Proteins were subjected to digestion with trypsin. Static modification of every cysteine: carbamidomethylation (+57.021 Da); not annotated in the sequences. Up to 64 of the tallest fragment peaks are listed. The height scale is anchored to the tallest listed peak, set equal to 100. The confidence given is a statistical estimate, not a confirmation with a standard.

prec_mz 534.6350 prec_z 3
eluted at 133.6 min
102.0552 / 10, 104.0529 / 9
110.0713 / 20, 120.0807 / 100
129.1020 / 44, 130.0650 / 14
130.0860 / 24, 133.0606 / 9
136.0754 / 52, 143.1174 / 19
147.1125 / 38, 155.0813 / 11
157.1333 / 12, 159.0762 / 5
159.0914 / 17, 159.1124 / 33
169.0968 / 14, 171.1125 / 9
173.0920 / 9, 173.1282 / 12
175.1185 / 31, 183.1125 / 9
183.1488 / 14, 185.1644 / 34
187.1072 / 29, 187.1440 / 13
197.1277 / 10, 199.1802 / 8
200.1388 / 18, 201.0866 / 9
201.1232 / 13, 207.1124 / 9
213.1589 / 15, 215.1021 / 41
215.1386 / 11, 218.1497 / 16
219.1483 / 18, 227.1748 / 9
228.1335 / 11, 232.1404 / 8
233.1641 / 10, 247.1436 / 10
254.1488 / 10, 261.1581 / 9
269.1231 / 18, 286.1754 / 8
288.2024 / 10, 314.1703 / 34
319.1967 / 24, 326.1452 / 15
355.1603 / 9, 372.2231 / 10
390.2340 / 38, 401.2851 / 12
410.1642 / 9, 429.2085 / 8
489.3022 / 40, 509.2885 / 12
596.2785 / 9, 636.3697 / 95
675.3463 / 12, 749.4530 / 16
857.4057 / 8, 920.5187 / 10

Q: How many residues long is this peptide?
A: 16 residues long.

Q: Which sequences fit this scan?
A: VDVITGPGNIFVATAK - firm, 99%

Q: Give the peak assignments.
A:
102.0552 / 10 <?>, 104.0529 / 9 <?>
110.0713 / 20 <?>, 120.0807 / 100 <imm. F>
129.1020 / 44 <y1-H2O>, 130.0650 / 14 <?>
130.0860 / 24 <y1-NH3>, 133.0606 / 9 <?>
136.0754 / 52 <?>, 143.1174 / 19 <int VA-CO>
147.1125 / 38 <y1>, 155.0813 / 11 <int GP>
157.1333 / 12 <?>, 159.0762 / 5 <int TG>
159.0914 / 17 <?>, 159.1124 / 33 <?>
169.0968 / 14 <?>, 171.1125 / 9 <int VA>
173.0920 / 9 <int AT>, 173.1282 / 12 <?>
175.1185 / 31 <?>, 183.1125 / 9 <?>
183.1488 / 14 <?>, 185.1644 / 34 <int VI-CO>
187.1072 / 29 <a2>, 187.1440 / 13 <int IT-CO>
197.1277 / 10 <int IT-H2O>, 199.1802 / 8 <?>
200.1388 / 18 <y2-H2O>, 201.0866 / 9 <?>
201.1232 / 13 <y2-NH3>, 207.1124 / 9 <?>
213.1589 / 15 <int VI>, 215.1021 / 41 <b2>
215.1386 / 11 <int IT>, 218.1497 / 16 <y2>
219.1483 / 18 <int FV-CO>, 227.1748 / 9 <?>
228.1335 / 11 <int NI>, 232.1404 / 8 <?>
233.1641 / 10 <int IF-CO>, 247.1436 / 10 <int FV>
254.1488 / 10 <?>, 261.1581 / 9 <int IF>
269.1231 / 18 <int PGN>, 286.1754 / 8 <a3>
288.2024 / 10 <?>, 314.1703 / 34 <b3>
319.1967 / 24 <y3>, 326.1452 / 15 <int GPGN>
355.1603 / 9 <?>, 372.2231 / 10 <y4-H2O>
390.2340 / 38 <y4>, 401.2851 / 12 <?>
410.1642 / 9 <?>, 429.2085 / 8 <?>
489.3022 / 40 <y5>, 509.2885 / 12 <y10(2+)>
596.2785 / 9 <?>, 636.3697 / 95 <y6>
675.3463 / 12 <?>, 749.4530 / 16 <y7>
857.4057 / 8 <?>, 920.5187 / 10 <y9>

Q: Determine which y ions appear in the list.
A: y1, y2, y3, y4, y5, y6, y7, y9 and y10.

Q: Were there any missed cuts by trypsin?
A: No.

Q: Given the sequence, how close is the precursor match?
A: The calculated m/z equals 534.6348; accordingly, the error equals +0.4 ppm.

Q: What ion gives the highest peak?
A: Ion: imm. F. m/z: 120.0807. Corresponds to the immonium ion of phenylalanine.